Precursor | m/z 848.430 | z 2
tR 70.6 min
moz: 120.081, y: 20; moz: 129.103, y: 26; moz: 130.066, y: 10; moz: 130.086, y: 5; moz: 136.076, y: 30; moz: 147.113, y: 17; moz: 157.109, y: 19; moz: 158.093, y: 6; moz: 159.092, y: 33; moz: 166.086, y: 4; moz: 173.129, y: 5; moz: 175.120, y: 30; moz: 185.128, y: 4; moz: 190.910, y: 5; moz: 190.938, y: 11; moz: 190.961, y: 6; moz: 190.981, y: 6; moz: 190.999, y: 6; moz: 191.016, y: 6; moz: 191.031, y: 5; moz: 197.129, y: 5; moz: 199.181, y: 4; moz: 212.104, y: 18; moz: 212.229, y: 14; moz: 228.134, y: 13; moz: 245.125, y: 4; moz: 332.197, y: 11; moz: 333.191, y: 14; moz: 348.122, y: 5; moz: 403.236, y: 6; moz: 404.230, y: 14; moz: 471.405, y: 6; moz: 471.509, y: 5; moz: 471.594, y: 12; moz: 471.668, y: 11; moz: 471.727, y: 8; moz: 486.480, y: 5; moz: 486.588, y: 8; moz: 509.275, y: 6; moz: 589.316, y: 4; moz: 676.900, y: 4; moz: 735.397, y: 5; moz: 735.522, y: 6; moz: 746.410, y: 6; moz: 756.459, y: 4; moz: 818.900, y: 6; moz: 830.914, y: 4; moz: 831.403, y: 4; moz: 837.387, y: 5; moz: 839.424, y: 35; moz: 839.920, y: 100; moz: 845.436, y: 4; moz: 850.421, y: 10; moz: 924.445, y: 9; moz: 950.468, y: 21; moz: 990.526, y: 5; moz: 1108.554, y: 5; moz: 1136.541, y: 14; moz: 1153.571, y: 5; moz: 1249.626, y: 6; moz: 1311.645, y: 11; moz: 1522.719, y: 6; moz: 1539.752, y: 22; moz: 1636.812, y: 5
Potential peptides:
  RPMSAYMLWLNASR - very strong, 99%
Chemical formula: C75H118N22O19S2
Bond coverage: 10 of 13
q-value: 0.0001
Protein match: FACT complex subunit SSRP1 (SSRP1, Q08945)
Precursor neutral mass: 1694.845 Da
Order taken from the database: P2-M3, S4-A5, A12-S13
Peak identities:
moz: 120.081, y: 20, id: ?; moz: 129.103, y: 26, id: ?; moz: 130.066, y: 10, id: ?; moz: 130.086, y: 5, id: ?; moz: 136.076, y: 30, id: Y immonium; moz: 147.113, y: 17, id: ?; moz: 157.109, y: 19, id: y1-H2O; moz: 158.093, y: 6, id: y1-NH3; moz: 159.092, y: 33, id: W immonium; moz: 166.086, y: 4, id: ?; moz: 173.129, y: 5, id: ?; moz: 175.120, y: 30, id: y1; moz: 185.128, y: 4, id: ?; moz: 190.910, y: 5, id: ?; moz: 190.938, y: 11, id: ?; moz: 190.961, y: 6, id: ?; moz: 190.981, y: 6, id: ?; moz: 190.999, y: 6, id: ?; moz: 191.016, y: 6, id: ?; moz: 191.031, y: 5, id: ?; moz: 197.129, y: 5, id: ?; moz: 199.181, y: 4, id: ?; moz: 212.104, y: 18, id: ?; moz: 212.229, y: 14, id: ?; moz: 228.134, y: 13, id: LN internal; moz: 245.125, y: 4, id: y2-NH3; moz: 332.197, y: 11, id: ?; moz: 333.191, y: 14, id: y3; moz: 348.122, y: 5, id: ?; moz: 403.236, y: 6, id: ?; moz: 404.230, y: 14, id: ?; moz: 471.405, y: 6, id: ?; moz: 471.509, y: 5, id: ?; moz: 471.594, y: 12, id: ?; moz: 471.668, y: 11, id: ?; moz: 471.727, y: 8, id: ?; moz: 486.480, y: 5, id: ?; moz: 486.588, y: 8, id: ?; moz: 509.275, y: 6, id: ?; moz: 589.316, y: 4, id: ?; moz: 676.900, y: 4, id: ?; moz: 735.397, y: 5, id: ?; moz: 735.522, y: 6, id: ?; moz: 746.410, y: 6, id: ?; moz: 756.459, y: 4, id: ?; moz: 818.900, y: 6, id: ?; moz: 830.914, y: 4, id: ?; moz: 831.403, y: 4, id: ?; moz: 837.387, y: 5, id: b7; moz: 839.424, y: 35, id: prec-H2O^2; moz: 839.920, y: 100, id: prec-NH3^2; moz: 845.436, y: 4, id: ?; moz: 850.421, y: 10, id: ?; moz: 924.445, y: 9, id: ?; moz: 950.468, y: 21, id: b8; moz: 990.526, y: 5, id: y8; moz: 1108.554, y: 5, id: a9; moz: 1136.541, y: 14, id: b9; moz: 1153.571, y: 5, id: y9; moz: 1249.626, y: 6, id: b10; moz: 1311.645, y: 11, id: y11; moz: 1522.719, y: 6, id: y13-NH3; moz: 1539.752, y: 22, id: y13; moz: 1636.812, y: 5, id: ?

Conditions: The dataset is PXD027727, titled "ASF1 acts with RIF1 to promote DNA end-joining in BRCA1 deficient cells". Source organism: Homo sapiens. The sample: strain: HEK293T; material: cells; genotype: SFB tag knock-in at endogenous RIF1 N-terminus; treatment: bait: SFB-RIF1; extract: chromatin fraction, tandem affinity purification. The digestion used trypsin. The peptide ions were fragmented by HCD; the mass spectrometer was Q Exactive HF.